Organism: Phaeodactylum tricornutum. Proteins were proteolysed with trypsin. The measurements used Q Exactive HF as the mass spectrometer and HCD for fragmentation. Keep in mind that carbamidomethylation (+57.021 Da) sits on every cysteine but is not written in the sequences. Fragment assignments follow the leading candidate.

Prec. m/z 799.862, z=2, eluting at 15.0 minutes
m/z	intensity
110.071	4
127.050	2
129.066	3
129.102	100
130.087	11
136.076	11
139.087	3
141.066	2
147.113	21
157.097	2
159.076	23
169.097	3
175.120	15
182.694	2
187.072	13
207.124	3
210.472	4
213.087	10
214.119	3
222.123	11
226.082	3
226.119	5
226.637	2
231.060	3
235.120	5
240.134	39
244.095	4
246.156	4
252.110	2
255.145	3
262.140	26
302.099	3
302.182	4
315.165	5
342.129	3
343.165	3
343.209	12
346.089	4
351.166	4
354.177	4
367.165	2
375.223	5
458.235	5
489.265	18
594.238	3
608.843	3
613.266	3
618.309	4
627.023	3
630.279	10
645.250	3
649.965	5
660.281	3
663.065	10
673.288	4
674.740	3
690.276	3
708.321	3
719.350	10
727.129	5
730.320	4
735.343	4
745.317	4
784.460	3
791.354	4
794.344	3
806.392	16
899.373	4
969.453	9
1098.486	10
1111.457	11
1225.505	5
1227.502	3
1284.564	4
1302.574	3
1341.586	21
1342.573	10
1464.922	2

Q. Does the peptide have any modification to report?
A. No, there is none to report.

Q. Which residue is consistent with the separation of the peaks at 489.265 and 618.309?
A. Gap: 129.044 | Match: glutamate (E) | Residue mass: 129.043

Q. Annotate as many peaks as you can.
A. y1 = 147.113, y2 = 262.140, y3 = 375.223, y4 = 489.265, y5 = 618.309, y6 = 719.350, y7 = 806.392, y8 = 969.453, y9 = 1098.486, y11 = 1284.564, y12 = 1341.586, y13^2 = 735.343, b3 = 315.165, b6 = 630.279, y1-H2O = 129.102, y1-NH3 = 130.087, b2-H2O = 240.134, b4-H2O = 354.177, b12-H2O^2 = 660.281, p-NH3^2 = 791.354, internal GGE-H2O = 226.082, internal GGE = 244.095, Y immonium = 136.076

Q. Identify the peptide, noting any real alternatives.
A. EKGGEEYSTENLDK - 0.99

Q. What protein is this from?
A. oligopeptidase A (PTTT1_LOCUS2344, A0A8J9RZ95), residues 351 to 364.

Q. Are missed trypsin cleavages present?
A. 1 skipped, after K2.

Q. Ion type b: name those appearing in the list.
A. b3 and b6.